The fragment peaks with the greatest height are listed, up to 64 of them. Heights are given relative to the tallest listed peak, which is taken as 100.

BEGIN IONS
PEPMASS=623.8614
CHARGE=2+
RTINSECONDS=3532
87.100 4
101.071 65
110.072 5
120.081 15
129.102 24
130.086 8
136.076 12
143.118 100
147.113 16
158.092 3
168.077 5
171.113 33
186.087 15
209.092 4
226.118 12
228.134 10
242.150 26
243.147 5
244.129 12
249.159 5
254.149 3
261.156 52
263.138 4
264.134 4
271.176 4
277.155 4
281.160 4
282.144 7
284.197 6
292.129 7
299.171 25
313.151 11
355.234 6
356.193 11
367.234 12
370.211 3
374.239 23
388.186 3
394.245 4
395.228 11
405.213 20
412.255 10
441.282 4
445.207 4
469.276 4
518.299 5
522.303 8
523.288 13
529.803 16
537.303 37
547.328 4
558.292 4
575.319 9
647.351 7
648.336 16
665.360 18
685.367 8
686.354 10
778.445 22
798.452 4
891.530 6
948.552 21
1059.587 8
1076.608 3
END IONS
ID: AVQGLLQYINK (confident)
Chemical formula: C57H95N15O16
Monoisotopic mass: 1245.7081 Da
Precursor error: +0.1 ppm
Backbone bonds with an ion: 9 of 10
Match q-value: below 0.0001
Observed mass: 1245.708 Da
Labelled peaks:
- imm(Q), 101.071
- y1-H2O+, 129.102
- y1-NH3+, 130.086
- imm(Y), 136.076
- a2+, 143.118
- y1+, 147.113
- int(QG-CO), 158.092
- b2+, 171.113
- int(QG), 186.087
- int(VQ), 228.134
- int(LQ), 242.150
- y2-H2O+, 243.147
- y2-NH3+, 244.129
- int(YI-CO), 249.159
- y2+, 261.156
- int(QY-CO), 264.134
- a3+, 271.176
- int(YI), 277.155
- b3-H2O+, 281.160
- b3-NH3+, 282.144
- int(GLL), 284.197
- int(QY), 292.129
- b3+, 299.171
- int(LLQ), 355.234
- b4+, 356.193
- y3+, 374.239
- int(LQY), 405.213
- int(QGLL), 412.255
- a5+, 441.282
- b5+, 469.276
- int(LLQY), 518.299
- y4+, 537.303
- y5-NH3+, 648.336
- y5+, 665.360
- y6+, 778.445
- y7+, 891.530
- y8+, 948.552
- y9-NH3+, 1059.587
- y9+, 1076.608

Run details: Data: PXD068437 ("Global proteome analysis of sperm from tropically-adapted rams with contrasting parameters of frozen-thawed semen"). Sample: Ovis aries. The sample: strain: hair sheep. enzyme=trypsin. For these measurements the instrument was Q Exactive Plus.